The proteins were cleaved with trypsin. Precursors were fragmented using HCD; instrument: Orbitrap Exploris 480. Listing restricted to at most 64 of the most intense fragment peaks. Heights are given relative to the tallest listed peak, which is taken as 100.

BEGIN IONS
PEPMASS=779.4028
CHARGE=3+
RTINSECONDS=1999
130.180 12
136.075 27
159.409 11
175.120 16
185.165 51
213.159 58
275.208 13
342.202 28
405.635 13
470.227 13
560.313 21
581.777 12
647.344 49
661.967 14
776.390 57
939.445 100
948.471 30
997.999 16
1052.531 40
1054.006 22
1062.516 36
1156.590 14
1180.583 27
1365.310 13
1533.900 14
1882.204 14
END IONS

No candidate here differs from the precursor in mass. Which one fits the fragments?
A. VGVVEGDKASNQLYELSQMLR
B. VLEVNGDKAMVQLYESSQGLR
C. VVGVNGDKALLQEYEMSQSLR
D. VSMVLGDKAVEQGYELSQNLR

B = VLEVNGDKAMVQLYESSQGLR.

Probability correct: 0.99
Peaks accounted for:
175.12 → y1
560.31 → y5
647.34 → y6
776.39 → y7
939.45 → y8
470.23 → y8++
1052.53 → y9
1180.58 → y10
948.47 → y17++
998.00 → y18++
1062.52 → y19++
213.16 → b2
342.20 → b3
1156.59 → b11
1054.01 → y19-NH3++
185.17 → a2
136.08 → Y immonium